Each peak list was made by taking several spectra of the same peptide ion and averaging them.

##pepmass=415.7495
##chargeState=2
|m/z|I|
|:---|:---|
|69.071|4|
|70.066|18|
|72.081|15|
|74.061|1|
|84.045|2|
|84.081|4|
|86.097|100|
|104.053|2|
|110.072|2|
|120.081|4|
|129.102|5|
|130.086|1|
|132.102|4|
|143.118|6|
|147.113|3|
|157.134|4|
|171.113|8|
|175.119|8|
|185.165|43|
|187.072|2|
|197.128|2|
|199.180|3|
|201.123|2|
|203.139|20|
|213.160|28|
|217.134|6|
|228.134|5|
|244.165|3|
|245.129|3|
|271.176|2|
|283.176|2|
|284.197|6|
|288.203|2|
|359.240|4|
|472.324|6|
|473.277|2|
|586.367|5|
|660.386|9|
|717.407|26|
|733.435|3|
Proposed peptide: IGGMLALR
Chance of being right: 99%
PTMs: none | Molecular formula: C36H67N11O9S | Matched intensity: 50% | Protein match: AsmA family protein YhjG (yhjG, P37645) | Residues: 236-243 | Protein's organism: Escherichia coli | Residues the ladder does not order: none
Fragment matches: 86.097 = Imm-L/I, 717.407 = y7, 660.386 = y6, 171.113 = b2, 175.119 = y1, 472.324 = y4, 217.134 = int(ML-CO), 143.118 = a2, 228.134 = b3, 359.240 = y3, 245.129 = int(ML), 104.053 = Imm-M, 288.203 = y2, 271.176 = y2-NH3

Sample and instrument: The analysed material came from Escherichia coli. Tandem mass spectra were obtained by HCD.